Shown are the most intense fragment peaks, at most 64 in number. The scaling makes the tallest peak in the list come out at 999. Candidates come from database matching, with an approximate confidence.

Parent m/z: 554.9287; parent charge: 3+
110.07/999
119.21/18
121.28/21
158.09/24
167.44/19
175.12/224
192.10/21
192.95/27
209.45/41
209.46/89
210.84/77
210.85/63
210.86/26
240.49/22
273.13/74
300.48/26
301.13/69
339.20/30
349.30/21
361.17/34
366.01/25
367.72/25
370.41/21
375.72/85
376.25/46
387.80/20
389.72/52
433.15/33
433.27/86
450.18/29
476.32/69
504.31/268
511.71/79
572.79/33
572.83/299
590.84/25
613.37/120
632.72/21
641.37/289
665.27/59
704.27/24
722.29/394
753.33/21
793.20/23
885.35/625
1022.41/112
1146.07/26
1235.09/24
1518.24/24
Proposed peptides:
  (tmtpro)-AGAHHYGSQC(cam)DR | 0.99
Calculated monoisotopic mass: 1661.7653 Da
Intensity explained: 75%
Bond coverage: 9 of 11
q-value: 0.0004
Protein match: NADH dehydrogenase [ubiquinone] 1 alpha subcomplex subunit 8 (NDUFA8, A0A9F2RB69)
Species: Python bivittatus
Peak annotations:
110.07/999 [H immonium]
119.21/18 [unassigned]
121.28/21 [unassigned]
158.09/24 [y1-NH3]
167.44/19 [unassigned]
175.12/224 [y1]
192.10/21 [unassigned]
192.95/27 [unassigned]
209.45/41 [unassigned]
209.46/89 [unassigned]
210.84/77 [unassigned]
210.85/63 [unassigned]
210.86/26 [unassigned]
240.49/22 [unassigned]
273.13/74 [int(HY-CO)]
300.48/26 [unassigned]
301.13/69 [int(HY)]
339.20/30 [unassigned]
349.30/21 [unassigned]
361.17/34 [unassigned]
366.01/25 [unassigned]
367.72/25 [unassigned]
370.41/21 [unassigned]
375.72/85 [unassigned]
376.25/46 [b1]
387.80/20 [unassigned]
389.72/52 [b5++]
433.15/33 [y3-NH3]
433.27/86 [b2]
450.18/29 [y3]
476.32/69 [a3]
504.31/268 [b3]
511.71/79 [y8++]
572.79/33 [unassigned]
572.83/299 [unassigned]
590.84/25 [unassigned]
613.37/120 [a4]
632.72/21 [unassigned]
641.37/289 [b4]
665.27/59 [y5]
704.27/24 [y6-H2O]
722.29/394 [y6]
753.33/21 [unassigned]
793.20/23 [unassigned]
885.35/625 [y7]
1022.41/112 [y8]
1146.07/26 [unassigned]
1235.09/24 [unassigned]
1518.24/24 [unassigned]

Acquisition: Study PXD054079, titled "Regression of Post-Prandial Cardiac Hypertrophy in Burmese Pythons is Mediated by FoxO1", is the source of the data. Organism: Python bivittatus. Sample conditions: material: heart ventricle tissue; mixed: pooled feeding timepoints (TMT multiplex). The protease used was trypsin. Data were collected on Q Exactive HF-X. The software merged each recognised isotope cluster into one peak at charge 1.